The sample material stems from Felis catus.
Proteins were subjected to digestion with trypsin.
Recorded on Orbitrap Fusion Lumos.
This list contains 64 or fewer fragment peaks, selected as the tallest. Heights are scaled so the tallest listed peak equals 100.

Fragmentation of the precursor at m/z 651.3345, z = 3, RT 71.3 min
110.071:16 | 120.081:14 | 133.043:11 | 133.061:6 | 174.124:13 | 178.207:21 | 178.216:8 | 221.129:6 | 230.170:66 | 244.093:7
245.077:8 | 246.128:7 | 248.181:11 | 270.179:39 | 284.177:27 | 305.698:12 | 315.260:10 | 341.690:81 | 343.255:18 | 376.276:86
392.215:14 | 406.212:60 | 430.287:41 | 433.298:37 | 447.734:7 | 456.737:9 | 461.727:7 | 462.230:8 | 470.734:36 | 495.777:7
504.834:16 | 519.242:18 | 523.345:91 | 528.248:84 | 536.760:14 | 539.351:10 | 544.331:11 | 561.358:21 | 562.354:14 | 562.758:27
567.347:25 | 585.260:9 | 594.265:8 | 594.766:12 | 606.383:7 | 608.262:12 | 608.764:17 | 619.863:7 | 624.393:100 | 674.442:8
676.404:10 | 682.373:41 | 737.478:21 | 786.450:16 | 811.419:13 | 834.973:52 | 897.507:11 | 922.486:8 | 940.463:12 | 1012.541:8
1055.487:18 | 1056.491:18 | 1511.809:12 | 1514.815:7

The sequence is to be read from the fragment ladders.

The precursor ion (m/z 651.3345, charge 3+) has a neutral mass of 1950.982 Da.

In the y series, reading runs from the C-terminus and begins at water plus a proton (19.018):
y1 376.276: +357.258 = K(+229.16)
y2 523.345: +147.069 = F
y3 624.393: +101.048 = T
y4 737.478: +113.085 = L/I
y5 897.507: +160.029 = C(+57.02)
y6 1012.541: +115.034 = D
Remainder from the last y ion to MH+: 939.45 = a gap (residues unknown)

b ions in order from the N-terminus, measured from a proton (1.007):
b1 343.255: +342.248 = L/I with the terminal +229.16
b2 430.287: +87.032 = S
b3 567.347: +137.060 = H
b4 682.373: +115.026 = D
b5 811.419: +129.046 = a mass that would fit E
b6 940.463: +129.044 = E
b7 1055.487: +115.024 = D

Sequence with mass gaps: (tmt)-LSHD{129.046}EDC(cam)LTFK(tmt). Any L could be I.

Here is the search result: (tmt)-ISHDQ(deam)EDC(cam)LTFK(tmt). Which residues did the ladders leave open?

The gap of 129.046 is Q(deam), calculated 129.043.
The peptide's calculated mass is 1950.976 Da.

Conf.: 0.99
Ion assignments:
376.276	y1
523.345	y2
624.393	y3
737.478	y4
897.507	y5
1012.541	y6
343.255	b1
430.287	b2
567.347	b3
284.177	b3²⁺
682.373	b4
341.690	b4²⁺
811.419	b5
406.212	b5²⁺
940.463	b6
470.734	b6²⁺
1055.487	b7
528.248	b7²⁺
608.262	b8²⁺
606.383	y3-H2O
461.727	b6-H2O²⁺
519.242	b7-H2O²⁺
315.260	a1
539.351	a3
245.077	int(DQ(deam))
110.071	imm H
120.081	imm F
133.043	imm C(cam)
230.170	cleaved tag
462.230	b6-H2O²⁺ 13C
608.764	b8²⁺ 13C
1056.491	b7 13C